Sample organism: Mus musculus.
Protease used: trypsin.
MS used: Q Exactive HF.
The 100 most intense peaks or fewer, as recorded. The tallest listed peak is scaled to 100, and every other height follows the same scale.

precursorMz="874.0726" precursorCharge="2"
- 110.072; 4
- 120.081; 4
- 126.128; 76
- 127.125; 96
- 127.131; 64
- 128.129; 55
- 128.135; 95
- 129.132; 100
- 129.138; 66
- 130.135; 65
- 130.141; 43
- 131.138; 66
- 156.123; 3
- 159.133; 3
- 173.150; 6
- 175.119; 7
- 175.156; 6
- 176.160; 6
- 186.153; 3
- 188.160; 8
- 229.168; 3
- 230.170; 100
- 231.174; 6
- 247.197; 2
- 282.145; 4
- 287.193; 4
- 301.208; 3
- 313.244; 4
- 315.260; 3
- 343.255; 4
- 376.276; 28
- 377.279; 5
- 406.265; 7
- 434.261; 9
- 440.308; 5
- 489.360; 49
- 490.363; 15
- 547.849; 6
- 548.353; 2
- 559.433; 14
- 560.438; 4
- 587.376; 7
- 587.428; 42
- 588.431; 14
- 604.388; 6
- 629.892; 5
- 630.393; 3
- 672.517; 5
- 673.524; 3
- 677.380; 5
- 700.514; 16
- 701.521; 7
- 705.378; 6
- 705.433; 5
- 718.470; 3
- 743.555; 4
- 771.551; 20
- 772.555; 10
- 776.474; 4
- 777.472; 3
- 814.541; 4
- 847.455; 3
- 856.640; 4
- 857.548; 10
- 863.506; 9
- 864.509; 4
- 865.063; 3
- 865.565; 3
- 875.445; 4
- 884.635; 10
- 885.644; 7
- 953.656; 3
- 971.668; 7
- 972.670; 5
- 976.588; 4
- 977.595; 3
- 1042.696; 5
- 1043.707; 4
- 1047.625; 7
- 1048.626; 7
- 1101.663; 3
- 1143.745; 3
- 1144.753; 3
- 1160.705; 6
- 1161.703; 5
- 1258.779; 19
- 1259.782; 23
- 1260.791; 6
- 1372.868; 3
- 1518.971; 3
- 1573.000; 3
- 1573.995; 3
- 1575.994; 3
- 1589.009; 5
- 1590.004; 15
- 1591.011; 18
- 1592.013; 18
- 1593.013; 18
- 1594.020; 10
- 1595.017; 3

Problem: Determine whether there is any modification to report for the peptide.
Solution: Yes - a TMT 6/10/11-plex tag on the N-terminus, a TMT 6/10/11-plex tag on K1 and a TMT 6/10/11-plex tag on K10.

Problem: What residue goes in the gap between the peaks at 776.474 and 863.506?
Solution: Gap: 87.032 | Match: serine (S) | Residue mass: 87.032

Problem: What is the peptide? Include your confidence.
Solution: (tmt)-K(tmt)IALSATDLK(tmt) (0.99)

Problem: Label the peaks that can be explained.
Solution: 129.132 tag reporter | 230.170 whole tag | 127.125 tag reporter | 128.135 tag reporter | 126.128 tag reporter | 131.138 tag reporter | 129.138 tag reporter | 130.135 tag reporter | 127.131 tag reporter | 128.129 tag reporter | 489.360 y2 | 130.141 tag reporter | 587.428 b1 | 376.276 y1 | 1259.782 b8 M+1 | 771.551 b3 | 1258.779 b8 | 700.514 b2 | 490.363 y2 M+1 | 588.431 b1 M+1 | 559.433 a1 | 884.635 b4 | 772.555 b3 M+1 | 863.506 y6 | 971.668 b5 | 1047.625 y8 | 701.521 b2 M+1 | 1048.626 y8 M+1 | 885.644 b4 M+1 | 231.174 whole tag M+1 | 1160.705 y9 | 604.388 y3 | 1260.791 b8 M+2 | 672.517 a2 | 629.892 b8²⁺ | 972.670 b5 M+1 | 1161.703 y9 M+1 | 705.433 y4 | 1042.696 b6 | 377.279 y1 M+1 | 560.438 a1 M+1 | 864.509 y6 M+1 | 743.555 a3 | 1043.707 b6 M+1 | 856.640 a4 | 976.588 y7 | 776.474 y5 | 865.565 precursor-H2O²⁺ M+1 | 953.656 b5-H2O | 630.393 b8²⁺ M+1 | 673.524 a2 M+1 | 977.595 y7 M+1 | 1143.745 b7 | 865.063 precursor-H2O²⁺ | 777.472 y5 M+1 | 1144.753 b7 M+1

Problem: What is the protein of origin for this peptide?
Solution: Myomesin-1 (Myom1, Q62234), residues 1440 to 1449.

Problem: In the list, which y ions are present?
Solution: y1, y2, y3, y4, y5, y6, y7, y8 and y9.

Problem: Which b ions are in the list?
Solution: b1, b2, b3, b4, b5, b6, b7 and b8.